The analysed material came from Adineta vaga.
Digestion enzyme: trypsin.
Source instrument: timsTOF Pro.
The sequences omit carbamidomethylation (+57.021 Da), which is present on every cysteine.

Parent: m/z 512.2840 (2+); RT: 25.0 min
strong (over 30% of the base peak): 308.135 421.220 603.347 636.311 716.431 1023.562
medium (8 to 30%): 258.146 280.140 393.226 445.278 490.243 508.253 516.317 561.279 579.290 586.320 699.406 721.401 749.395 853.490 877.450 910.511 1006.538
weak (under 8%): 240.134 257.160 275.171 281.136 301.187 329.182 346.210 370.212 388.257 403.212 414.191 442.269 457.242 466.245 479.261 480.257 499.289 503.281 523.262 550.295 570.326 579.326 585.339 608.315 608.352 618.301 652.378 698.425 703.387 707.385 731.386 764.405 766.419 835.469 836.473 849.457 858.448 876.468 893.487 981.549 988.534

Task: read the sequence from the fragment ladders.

Converting the precursor at m/z 512.2840 (2+) to neutral mass gives 1022.553 Da.

y series from the C-terminal end, starting value H2O + H+ (19.018):
y2 275.171: +256.153 = perhaps K + Q (order unknown)
y3 388.257: +113.086 = L/I
y4 516.317: +128.060 = Q
y5 603.347: +87.030 = S
y6 716.431: +113.084 = L/I
Gap between the last y ion and the whole peptide (MH+): 307.13 = a gap (residues unknown)

b series, read from the N-terminus, beginning at a proton (1.007):
b? 308.135: +307.128 = a gap (residues unknown)
b? 421.220: +113.085 = L/I
b? 508.253: +87.033 = S
b? 636.311: +128.058 = Q
b? 749.395: +113.084 = L/I
b? 877.450: +128.055 = Q
Whole peptide (MH+, less water) minus the last b ion: 128.10 = K

So far the sequence reads [307.128]LSQLQK, with masses in place of the unread parts. L is written for L/I.

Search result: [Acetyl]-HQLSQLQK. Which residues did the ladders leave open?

- [Acetyl]-HQ: calculated 307.128, observed 307.128
The whole peptide comes to 1022.551 Da, against 1022.553 measured.

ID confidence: almost certain, 99%
Annotated peaks: 275.17 [y2] | 388.26 [y3] | 516.32 [y4] | 603.35 [y5] | 716.43 [y6] | 308.14 [b2] | 421.22 [b3] | 508.25 [b4] | 636.31 [b5] | 749.40 [b6] | 877.45 [b7] | 257.16 [y2-H2O] | 258.15 [y2-NH3] | 499.29 [y4-NH3] | 585.34 [y5-H2O] | 586.32 [y5-NH3] | 698.43 [y6-H2O] | 699.41 [y6-NH3] | 403.21 [b3-H2O] | 490.24 [b4-H2O] | 618.30 [b5-H2O] | 731.39 [b6-H2O] | 280.14 [a2] | 393.23 [a3] | 480.26 [a4] | 608.32 [a5] | 721.40 [a6] | 849.46 [a7] | 503.28 [precursor-H2O(2+)] | 1023.56 [precursor] | 329.18 [internal-QLS] | 370.21 [internal-QLQ] | 442.27 [internal-LSQL] | 457.24 [internal-QLSQ]